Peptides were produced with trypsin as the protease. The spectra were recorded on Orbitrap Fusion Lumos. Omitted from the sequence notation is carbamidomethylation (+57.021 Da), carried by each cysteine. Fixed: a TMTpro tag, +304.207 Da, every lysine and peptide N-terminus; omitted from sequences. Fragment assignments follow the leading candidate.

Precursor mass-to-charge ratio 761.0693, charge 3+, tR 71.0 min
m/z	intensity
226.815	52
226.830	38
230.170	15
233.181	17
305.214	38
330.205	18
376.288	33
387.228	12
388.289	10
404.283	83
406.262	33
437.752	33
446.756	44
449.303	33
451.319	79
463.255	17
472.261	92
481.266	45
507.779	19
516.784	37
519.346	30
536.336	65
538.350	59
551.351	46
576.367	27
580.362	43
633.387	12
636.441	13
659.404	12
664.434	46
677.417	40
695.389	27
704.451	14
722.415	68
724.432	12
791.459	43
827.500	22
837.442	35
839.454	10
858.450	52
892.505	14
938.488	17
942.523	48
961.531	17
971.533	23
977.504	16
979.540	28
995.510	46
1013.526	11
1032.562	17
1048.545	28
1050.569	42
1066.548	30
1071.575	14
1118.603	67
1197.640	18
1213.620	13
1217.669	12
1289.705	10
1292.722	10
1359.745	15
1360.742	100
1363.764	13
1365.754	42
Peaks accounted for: -
First choice: no confident match
Measured neutral mass: 2280.186 Da